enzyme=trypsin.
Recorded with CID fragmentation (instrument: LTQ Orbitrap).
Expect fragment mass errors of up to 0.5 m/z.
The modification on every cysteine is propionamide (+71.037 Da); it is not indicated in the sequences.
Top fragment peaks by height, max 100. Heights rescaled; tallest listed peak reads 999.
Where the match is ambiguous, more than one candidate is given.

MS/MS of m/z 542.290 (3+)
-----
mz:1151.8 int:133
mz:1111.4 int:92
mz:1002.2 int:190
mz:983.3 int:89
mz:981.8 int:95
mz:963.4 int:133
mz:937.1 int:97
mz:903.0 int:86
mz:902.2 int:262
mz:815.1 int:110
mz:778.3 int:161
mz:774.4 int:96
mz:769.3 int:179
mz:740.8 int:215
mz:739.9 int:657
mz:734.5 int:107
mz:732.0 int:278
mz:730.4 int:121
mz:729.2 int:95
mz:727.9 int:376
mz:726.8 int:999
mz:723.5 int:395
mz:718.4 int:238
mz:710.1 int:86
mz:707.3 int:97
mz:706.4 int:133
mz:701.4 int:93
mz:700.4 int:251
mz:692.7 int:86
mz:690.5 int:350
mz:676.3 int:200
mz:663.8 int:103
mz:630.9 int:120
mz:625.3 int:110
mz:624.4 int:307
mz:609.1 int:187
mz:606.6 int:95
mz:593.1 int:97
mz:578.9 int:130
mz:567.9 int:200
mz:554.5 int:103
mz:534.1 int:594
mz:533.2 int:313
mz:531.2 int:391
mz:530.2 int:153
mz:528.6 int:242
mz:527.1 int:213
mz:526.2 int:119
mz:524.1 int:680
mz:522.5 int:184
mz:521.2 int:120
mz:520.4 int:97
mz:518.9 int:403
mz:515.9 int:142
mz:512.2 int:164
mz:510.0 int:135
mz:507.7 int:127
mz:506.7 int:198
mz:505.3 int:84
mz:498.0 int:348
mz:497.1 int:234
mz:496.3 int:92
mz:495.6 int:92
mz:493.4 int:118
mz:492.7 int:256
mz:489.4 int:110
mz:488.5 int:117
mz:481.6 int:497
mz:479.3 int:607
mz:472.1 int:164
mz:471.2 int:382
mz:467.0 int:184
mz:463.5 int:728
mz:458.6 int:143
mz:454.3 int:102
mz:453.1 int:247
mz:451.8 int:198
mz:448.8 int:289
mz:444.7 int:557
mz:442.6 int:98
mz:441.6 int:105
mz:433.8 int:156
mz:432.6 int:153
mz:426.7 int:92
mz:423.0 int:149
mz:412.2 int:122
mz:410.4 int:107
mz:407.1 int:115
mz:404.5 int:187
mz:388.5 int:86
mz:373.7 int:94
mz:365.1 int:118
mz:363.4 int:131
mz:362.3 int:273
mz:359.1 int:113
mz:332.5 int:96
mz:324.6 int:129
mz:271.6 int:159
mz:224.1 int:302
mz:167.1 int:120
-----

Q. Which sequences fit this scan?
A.
1) ATGVKQDSDVQHLVK - near certain

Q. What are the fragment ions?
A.
mz,ion
359.1,y3
451.8,b9++
463.5,y8++
496.3,y4
518.9,y14+++
624.4,y5
625.3,y5 M+1
690.5,b13++
700.4,b7
701.4,b7 M+1
723.5,y6
726.8,y13++
739.9,b14++

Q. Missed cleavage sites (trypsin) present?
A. The sequence shows 1: after K5.

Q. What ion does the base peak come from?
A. m/z 726.8 is identified as y13++, representing the last 13 residues (GVKQDSDVQHLVK), charge 2+.

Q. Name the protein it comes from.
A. LUD domain-containing protein (Defa_01990, A0ABQ0E4P9), residues 172 to 186.

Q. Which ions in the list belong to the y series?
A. y3, y4, y5, y6, y8, y13 and y14.